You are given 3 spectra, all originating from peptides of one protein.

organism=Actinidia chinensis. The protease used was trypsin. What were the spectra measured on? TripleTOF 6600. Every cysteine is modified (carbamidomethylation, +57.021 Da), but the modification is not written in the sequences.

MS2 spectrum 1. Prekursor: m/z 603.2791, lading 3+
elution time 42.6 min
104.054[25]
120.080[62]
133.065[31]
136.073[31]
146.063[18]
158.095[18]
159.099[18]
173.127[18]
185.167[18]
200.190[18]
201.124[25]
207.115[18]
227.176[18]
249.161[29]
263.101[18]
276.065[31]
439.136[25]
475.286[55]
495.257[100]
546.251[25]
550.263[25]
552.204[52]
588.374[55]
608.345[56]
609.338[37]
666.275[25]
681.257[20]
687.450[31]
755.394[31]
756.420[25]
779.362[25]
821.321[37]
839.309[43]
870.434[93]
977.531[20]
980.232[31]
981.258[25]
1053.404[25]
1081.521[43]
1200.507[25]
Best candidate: DCYIEGTVDFIFGSGK (prob. 0.99)
Assignments: imm(F) 120.080, imm(Y) 136.073, TV-CO internal 173.127, TV internal 201.124, DF internal 263.101, b2 276.065, b3 439.136, y5 495.257, b4 552.204, y6 608.345, b5 681.257, y7 755.394, b7-H2O 821.321, b7 839.309, y8 870.434, b9 1053.404, b10 1200.507

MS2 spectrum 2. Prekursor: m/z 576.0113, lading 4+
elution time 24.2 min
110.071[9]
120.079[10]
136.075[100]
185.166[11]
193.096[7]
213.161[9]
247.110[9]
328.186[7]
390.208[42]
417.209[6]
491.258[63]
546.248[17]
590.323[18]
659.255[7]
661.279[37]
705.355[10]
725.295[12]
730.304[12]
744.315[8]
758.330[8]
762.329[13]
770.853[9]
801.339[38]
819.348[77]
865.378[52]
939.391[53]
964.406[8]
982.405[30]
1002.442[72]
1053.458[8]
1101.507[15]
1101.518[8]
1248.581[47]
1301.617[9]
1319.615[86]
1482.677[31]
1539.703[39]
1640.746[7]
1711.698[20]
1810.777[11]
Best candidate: KSNSEDTGYAFVHCDVTGTGR (prob. 0.99)
Assignments: imm(H) 110.071, imm(F) 120.079, imm(Y) 136.075, y4 390.208, b4 417.209, y5 491.258, b5 546.248, y6 590.323, b6 661.279, y7 705.355, b7-H2O 744.315, b7 762.329, b8-H2O 801.339, b8 819.348, y8 865.378, b9-H2O 964.406, b9 982.405, y9 1002.442, b10 1053.458, y10 1101.507, y11 1248.581, y12-H2O 1301.617, y12 1319.615, y13 1482.677, y14 1539.703, y15 1640.746, b15 1711.698, b16 1810.777

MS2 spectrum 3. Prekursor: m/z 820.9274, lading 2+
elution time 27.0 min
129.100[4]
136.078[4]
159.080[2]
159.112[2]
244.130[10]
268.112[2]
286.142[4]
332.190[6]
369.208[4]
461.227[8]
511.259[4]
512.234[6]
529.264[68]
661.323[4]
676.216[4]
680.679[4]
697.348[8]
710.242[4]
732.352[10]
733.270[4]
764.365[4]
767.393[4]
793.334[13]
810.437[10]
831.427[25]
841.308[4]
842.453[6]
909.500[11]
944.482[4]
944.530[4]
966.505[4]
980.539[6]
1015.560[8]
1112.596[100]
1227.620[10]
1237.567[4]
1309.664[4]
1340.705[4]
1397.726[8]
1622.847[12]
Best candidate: KDGLDPALVAAEEGGAK (prob. 0.99)
Assignments: b2 244.130, DGL internal 286.142, y4 332.190, b5-H2O 511.259, b5-NH3 512.234, b5 529.264, y7 661.323, b7 697.348, y8 732.352, b8 810.437, y9 831.427, b9 909.500, b10 980.539, y12 1112.596, y13 1227.620, b13 1309.664, y14 1340.705, y15 1397.726

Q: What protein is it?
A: Pectinesterase (CEY00_Acc02758, A0A2R6RR27).

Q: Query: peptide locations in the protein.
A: KDGLDPALVAAEEGGAK (46-62), DCYIEGTVDFIFGSGK (208-223), KSNSEDTGYAFVHCDVTGTGR (248-268).

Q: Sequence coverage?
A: Coverage = 54/360 residues = 15%.